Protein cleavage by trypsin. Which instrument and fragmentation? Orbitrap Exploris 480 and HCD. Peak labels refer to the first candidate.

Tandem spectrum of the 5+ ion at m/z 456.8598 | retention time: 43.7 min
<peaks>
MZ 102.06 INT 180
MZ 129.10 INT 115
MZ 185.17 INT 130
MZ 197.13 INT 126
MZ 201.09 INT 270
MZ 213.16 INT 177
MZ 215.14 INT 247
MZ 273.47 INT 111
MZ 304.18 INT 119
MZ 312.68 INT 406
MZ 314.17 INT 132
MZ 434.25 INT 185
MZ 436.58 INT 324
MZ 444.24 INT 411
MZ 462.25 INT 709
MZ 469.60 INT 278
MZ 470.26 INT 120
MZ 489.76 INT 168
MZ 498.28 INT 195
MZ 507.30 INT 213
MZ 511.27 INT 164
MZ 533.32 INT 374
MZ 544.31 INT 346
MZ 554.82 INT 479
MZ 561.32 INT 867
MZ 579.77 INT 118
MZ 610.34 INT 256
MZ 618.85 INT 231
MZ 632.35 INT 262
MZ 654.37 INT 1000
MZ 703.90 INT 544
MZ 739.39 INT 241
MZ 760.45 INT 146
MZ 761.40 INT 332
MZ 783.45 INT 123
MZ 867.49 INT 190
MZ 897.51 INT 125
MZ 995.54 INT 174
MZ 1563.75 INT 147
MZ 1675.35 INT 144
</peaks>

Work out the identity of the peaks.
immonium E: 102.06
internal LV-CO: 185.17
internal AE: 201.09
internal LV: 213.16
b2+: 304.18
y5++: 312.68
internal AEL: 314.17
y7++: 434.25
y11+++: 436.58
b4-H2O+: 444.24
b4+: 462.25
y12+++: 469.60
y8-NH3++: 489.76
y8++: 498.28
y13+++: 507.30
y4+: 511.27
a5+: 533.32
y9++: 554.82
b5+: 561.32
y10-NH3++: 610.34
y10++: 618.85
b6+: 632.35
y11++: 654.37
y12++: 703.90
y6+: 739.39
y13++: 760.45
b7+: 761.40
y7+: 867.49
y8+: 995.54

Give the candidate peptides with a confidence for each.
1. RFASVAELVAQIQKDIHQAR (prob. 99%)

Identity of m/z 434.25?
The peak at m/z 434.25 is y7++: the last 7 residues (KDIHQAR), charge 2+.

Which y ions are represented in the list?
y4, y5, y6, y7, y8, y9, y10, y11, y12 and y13.

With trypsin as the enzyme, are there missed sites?
Cleavage was missed after R1 and K14, for a total of 2.

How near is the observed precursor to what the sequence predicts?
Compared with the calculated m/z (456.8572), the error amounts to +5.6 ppm.